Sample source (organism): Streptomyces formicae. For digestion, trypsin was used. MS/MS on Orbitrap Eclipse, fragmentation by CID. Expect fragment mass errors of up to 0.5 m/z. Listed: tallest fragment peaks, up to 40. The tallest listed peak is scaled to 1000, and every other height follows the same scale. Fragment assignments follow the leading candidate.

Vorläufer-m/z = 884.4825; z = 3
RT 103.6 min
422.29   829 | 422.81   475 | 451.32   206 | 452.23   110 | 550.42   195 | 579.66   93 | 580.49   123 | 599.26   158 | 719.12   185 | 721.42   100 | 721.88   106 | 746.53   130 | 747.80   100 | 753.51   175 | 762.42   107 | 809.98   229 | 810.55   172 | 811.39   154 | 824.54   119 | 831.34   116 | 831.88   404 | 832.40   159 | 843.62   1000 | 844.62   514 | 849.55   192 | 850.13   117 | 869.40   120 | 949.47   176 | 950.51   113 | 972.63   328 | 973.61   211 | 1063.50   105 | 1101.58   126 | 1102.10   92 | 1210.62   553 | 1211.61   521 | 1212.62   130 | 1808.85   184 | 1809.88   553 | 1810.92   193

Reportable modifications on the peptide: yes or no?
Reportable modification: yes; a TMTpro tag on the N-terminus and a TMTpro tag on K17.

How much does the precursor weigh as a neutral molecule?
It comes to 2650.426 Da, via (m/z − 1.00728) × 3.

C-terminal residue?
That is lysine (K).

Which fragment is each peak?
422.29: y5++
451.32: y1
550.42: y2
579.66: y8++
721.88: y10++
746.53: y4
747.80: b9++
831.34: b11-H2O++
843.62: y5
844.62: y5 iso1
949.47: b5
950.51: b5 iso1
972.63: y6
973.61: y6 iso1
1063.50: b6
1210.62: b7
1211.61: b7 iso1
1808.85: b12

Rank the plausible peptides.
{"(tmtpro)-TDEWINFPWSVEPPVVK(tmtpro)": 0.99}